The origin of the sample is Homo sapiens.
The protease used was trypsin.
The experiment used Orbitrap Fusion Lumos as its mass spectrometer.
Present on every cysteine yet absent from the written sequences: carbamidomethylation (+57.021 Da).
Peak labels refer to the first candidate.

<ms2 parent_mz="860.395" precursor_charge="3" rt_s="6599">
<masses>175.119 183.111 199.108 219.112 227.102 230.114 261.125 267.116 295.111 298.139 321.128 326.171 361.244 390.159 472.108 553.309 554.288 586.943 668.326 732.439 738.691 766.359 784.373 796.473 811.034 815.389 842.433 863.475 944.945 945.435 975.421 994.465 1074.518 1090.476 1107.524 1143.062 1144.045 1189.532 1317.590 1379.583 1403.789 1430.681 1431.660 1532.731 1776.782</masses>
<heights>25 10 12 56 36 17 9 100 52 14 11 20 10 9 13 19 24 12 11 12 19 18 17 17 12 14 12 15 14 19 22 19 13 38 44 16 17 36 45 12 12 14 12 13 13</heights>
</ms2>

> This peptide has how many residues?
Residue count: 21.

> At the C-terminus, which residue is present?
That is arginine (R).

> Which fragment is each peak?
175.12 y1
553.31 y4
668.33 y5
815.39 y6
975.42 y7
1090.48 y8
1189.53 y9
1317.59 y10
1430.68 y11
766.36 y12 2+
944.95 y15 2+
994.47 y16 2+
1107.52 y18 2+
1143.06 y19 2+
295.11 b2
267.12 a2
199.11 internal PE-CO
227.10 internal PE
298.14 internal APE
326.17 internal PEV

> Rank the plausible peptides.
YMAPEVLDETIQVDCFDSYKR
Est. probability: 0.99

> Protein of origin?
Activin receptor type-1 (ACVR1, Q04771), residues 381 to 401.

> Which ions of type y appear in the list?
y1, y4, y5, y6, y7, y8, y9, y10, y11, y12, y15, y16, y18 and y19.